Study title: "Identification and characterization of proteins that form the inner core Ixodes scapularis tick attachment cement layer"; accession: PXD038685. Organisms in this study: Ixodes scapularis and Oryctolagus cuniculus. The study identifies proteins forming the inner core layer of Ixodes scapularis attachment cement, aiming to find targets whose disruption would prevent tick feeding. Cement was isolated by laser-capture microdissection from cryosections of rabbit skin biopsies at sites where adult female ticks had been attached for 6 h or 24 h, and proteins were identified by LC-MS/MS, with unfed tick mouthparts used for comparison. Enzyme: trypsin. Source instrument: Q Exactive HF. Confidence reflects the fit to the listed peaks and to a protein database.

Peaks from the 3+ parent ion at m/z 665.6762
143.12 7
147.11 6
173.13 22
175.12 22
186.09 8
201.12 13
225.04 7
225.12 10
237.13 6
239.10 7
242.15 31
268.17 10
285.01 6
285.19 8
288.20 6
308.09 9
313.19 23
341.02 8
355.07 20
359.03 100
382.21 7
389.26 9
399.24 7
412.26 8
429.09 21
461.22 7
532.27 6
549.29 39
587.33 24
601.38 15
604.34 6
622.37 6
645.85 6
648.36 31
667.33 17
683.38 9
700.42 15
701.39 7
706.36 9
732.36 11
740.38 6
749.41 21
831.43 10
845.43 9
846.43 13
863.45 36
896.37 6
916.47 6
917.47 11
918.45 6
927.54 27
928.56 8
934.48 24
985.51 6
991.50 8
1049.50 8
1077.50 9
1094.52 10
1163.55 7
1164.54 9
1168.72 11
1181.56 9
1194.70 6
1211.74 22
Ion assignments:
- 173.13: int(VT-CO)
- 175.12: y1
- 186.09: int(AN)
- 201.12: int(VT)
- 225.12: b2-NH3
- 242.15: b2
- 285.19: a3
- 288.20: y2
- 313.19: b3
- 389.26: y3
- 412.26: b4
- 549.29: y4
- 648.36: y5
- 683.38: b7-H2O
- 701.39: b7
- 845.43: y7-H2O
- 846.43: y7-NH3
- 863.45: y7
- 916.47: y8-H2O
- 917.47: y8-NH3
- 934.48: y8
- 1077.50: y9-NH3
- 1094.52: y9
- 1181.56: y10
Best candidate: LQAVTTSLSC(+57.02)ANTVC(+57.02)TLR
Est. probability: 99%
Lower-ranked matches: none in contention
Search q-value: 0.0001; Protein's organism: Ixodes scapularis; Order not shown by the fragments: L1-Q2, T5-S7, N12-T13